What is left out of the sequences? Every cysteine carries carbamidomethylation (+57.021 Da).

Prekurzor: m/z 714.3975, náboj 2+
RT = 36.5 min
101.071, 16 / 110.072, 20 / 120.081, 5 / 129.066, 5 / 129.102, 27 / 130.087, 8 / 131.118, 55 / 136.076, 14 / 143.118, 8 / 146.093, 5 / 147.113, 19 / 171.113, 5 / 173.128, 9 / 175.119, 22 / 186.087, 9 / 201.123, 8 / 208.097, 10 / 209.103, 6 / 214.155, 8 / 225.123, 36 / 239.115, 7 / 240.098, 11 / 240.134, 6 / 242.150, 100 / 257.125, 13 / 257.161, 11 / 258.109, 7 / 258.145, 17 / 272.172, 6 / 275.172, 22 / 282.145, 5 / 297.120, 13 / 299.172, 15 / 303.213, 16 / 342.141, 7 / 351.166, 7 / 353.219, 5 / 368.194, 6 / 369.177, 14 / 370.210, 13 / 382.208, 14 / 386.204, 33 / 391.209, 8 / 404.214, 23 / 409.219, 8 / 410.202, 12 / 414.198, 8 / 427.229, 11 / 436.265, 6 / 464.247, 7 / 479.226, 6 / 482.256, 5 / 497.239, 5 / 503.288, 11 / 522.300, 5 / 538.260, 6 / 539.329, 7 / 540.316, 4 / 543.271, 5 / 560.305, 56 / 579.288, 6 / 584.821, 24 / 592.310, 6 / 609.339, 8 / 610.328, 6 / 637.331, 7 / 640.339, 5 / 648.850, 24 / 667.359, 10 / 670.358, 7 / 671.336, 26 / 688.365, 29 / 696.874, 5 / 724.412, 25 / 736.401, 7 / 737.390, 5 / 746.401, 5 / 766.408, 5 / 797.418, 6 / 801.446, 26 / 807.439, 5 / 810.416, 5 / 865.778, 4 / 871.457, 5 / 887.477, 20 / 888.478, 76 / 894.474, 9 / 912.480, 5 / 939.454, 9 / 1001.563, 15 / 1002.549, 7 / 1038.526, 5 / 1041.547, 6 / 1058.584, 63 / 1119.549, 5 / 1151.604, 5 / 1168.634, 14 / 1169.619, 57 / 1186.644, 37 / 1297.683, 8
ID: IQQGLSLQGVEQK
Est. probability: 0.99
Modifications: none | Molecular formula: C61H106N18O21 | Error: +1.7 ppm | Intensity explained: 66% | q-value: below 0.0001 | From protein: HTH-type transcriptional regulator (FRAAL1314, Q0RR48) | Protein positions: 21-33 | Taxon: Frankia alni | Observed mass: 1426.780 Da
Interpreted peaks:
147.113 y1+
275.172 y2+
404.214 y3+
503.288 y4+
560.305 y5+
688.365 y6+
801.446 y7+
888.478 y8+
1001.563 y9+
1058.584 y10+
1186.644 y11+
242.150 b2+
370.210 b3+
427.229 b4+
540.316 b5+
129.102 y1-H2O+
130.087 y1-NH3+
257.161 y2-H2O+
258.145 y2-NH3+
386.204 y3-H2O+
670.358 y6-H2O+
671.336 y6-NH3+
871.457 y8-NH3+
1168.634 y11-H2O+
1169.619 y11-NH3+
584.821 y11-H2O++
1297.683 y12-NH3+
648.850 y12-H2O++
225.123 b2-NH3+
409.219 b4-H2O+
410.202 b4-NH3+
522.300 b5-H2O+
609.339 b6-H2O+
214.155 a2+
143.118 internal GL-CO
171.113 internal GL
173.128 internal LS-CO
186.087 internal QG
201.123 internal LS
240.098 internal EQ-H2O
257.125 internal QQ
258.109 internal EQ
299.172 internal QGL
414.198 internal QGVE
101.071 Q immonium

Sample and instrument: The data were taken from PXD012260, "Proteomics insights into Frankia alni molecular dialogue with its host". The sample was taken from Frankia alni ACN14a. The sample: strain: ACN14a. Digestion of the proteins employed trypsin. Instrument: Q Exactive.